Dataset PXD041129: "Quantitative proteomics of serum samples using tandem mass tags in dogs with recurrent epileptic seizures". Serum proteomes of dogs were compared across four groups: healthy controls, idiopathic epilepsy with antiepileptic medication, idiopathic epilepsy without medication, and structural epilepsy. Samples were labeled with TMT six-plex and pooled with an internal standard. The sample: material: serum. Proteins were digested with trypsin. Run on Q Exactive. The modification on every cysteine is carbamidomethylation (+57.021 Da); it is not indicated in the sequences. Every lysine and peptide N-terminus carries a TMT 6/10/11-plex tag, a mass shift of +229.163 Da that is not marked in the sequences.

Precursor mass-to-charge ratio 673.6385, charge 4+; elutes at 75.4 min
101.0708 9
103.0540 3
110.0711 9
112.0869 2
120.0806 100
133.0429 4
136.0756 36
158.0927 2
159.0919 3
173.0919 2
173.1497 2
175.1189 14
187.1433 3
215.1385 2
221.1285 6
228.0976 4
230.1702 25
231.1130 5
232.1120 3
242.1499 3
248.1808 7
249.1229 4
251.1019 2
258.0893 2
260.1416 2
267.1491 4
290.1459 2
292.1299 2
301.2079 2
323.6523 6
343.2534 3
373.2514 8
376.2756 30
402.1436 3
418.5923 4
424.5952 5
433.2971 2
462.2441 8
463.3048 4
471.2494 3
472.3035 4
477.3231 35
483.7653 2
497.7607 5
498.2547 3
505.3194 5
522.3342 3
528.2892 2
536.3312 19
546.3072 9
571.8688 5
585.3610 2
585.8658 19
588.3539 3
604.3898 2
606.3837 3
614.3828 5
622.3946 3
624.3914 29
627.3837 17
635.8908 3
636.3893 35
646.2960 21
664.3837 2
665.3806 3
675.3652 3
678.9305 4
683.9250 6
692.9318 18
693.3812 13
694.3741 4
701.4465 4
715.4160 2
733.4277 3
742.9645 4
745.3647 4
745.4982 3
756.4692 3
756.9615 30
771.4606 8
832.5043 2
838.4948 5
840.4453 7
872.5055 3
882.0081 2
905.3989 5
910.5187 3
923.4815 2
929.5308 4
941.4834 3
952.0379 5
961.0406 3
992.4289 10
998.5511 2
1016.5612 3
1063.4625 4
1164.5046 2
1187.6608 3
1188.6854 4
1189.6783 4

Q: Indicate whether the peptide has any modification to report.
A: No.

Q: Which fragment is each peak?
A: y1 +K 376.2756 | y2 +T 477.3231 | y3 +F 624.3914 | y4 +F 771.4606 | y5 +T 872.5055 | y6 +G 929.5308 | y7 +S 1016.5612 | b3 +TGK 745.4982 | b3(2+) 373.2514 | b5(2+) +PT 472.3035 | b6(2+) +Q 536.3312 | b7(2+) +V 585.8658 | b8(2+) +T 636.3893 | b9(2+) +I 692.9318 | b10(2+) +Q 756.9615 | b11(2+) +Y 838.4948 | b12(2+) +S 882.0081 | b13(2+) +G 910.5187 | b14(2+) +T 961.0406 | y3-H2O 606.3837 | y7-H2O 998.5511 | b8-H2O(2+) 627.3837 | b9-H2O(2+) 683.9250 | b14-H2O(2+) 952.0379 | int. TI-CO 187.1433 | int. TI 215.1385 | int. TF-CO 221.1285 | int. TF-H2O 231.1130 | int. IQ 242.1499 | int. TF 249.1229 | int. YS 251.1019 | int. QY 292.1299 | Q immonium 101.0708 | F immonium 120.0806 | Y immonium 136.0756 | tag ion 230.1702

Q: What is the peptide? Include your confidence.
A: TGKPTQVTIQYSGTFFTK
Assignment confidence: confident, 99%

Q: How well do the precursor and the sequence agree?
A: The error is -0.1 ppm, given a calculated m/z of 673.6386.

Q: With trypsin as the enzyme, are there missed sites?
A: The peptide contains none.

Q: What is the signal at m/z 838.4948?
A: Peak m/z 838.4948 -> b11(2+): the first 11 residues (TGKPTQVTIQY), charge 2+.